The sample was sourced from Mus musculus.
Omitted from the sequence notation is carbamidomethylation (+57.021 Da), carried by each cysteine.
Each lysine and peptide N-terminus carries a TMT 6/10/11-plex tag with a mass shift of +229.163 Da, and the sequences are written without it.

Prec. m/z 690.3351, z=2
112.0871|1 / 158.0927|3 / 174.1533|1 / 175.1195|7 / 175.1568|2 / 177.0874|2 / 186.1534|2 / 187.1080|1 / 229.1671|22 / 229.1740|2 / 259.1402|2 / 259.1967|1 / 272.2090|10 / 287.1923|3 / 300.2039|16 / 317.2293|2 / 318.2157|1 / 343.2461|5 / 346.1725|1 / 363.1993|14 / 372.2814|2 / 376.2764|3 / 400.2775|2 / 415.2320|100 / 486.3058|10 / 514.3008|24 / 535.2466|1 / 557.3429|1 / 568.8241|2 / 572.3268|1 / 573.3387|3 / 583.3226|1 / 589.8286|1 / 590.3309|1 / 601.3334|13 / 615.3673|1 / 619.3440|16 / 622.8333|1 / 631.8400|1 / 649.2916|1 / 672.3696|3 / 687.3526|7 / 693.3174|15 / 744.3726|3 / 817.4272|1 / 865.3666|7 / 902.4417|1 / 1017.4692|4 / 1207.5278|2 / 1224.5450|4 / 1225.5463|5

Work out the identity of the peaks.
immonium R-NH3 at 112.0871 | y1-NH3 at 158.0927 | y1 at 175.1195 | y2-NH3 at 259.1402 | a1 at 259.1967 | b1 at 287.1923 | y3-NH3 at 346.1725 | y3 at 363.1993 | a2 at 372.2814 | b2 at 400.2775 | y5 at 535.2466 | b4 at 572.3268 | b5 at 687.3526 | y7 at 693.3174 | b6 at 744.3726 | y9 at 865.3666 | b8 at 902.4417 | b9 at 1017.4692

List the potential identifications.
GLDGN[Deamidated]GTGN[Deamidated]STR
Chance of being right: 99%